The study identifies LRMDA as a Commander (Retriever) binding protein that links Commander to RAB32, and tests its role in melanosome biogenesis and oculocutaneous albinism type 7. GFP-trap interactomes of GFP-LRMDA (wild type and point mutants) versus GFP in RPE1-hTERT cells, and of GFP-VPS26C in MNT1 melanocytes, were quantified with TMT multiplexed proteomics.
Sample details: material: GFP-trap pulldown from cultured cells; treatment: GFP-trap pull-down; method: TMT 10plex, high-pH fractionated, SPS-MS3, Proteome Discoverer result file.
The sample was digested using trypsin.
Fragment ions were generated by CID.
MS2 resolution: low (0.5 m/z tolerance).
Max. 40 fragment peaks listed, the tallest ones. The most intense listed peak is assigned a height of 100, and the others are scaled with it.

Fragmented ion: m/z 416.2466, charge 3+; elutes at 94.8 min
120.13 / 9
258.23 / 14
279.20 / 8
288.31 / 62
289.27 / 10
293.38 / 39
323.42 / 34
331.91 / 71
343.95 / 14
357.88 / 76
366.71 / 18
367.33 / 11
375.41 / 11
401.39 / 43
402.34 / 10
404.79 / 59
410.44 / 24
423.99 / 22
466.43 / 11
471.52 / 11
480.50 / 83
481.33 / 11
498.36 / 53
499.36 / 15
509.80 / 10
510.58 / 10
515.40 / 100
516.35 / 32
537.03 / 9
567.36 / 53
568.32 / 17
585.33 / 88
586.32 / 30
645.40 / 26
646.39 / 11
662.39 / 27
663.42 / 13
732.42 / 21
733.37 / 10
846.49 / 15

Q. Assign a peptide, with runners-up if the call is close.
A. [+229.1629]-GNGTRLIMR - 95%

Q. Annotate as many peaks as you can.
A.
b2 or y3-H2O 401.39
prec-H2O+++ 410.44
y7++ 423.99
b7++ 471.52
y8++ 480.50
b8++ 537.03
y7 846.49

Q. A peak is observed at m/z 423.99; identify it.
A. m/z 423.99 is labelled y7++, which refers to the last 7 residues (GTRLIMR), charge 2+.

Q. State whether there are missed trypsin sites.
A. Uncut after R5; total 1.

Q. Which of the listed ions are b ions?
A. b7 and b8.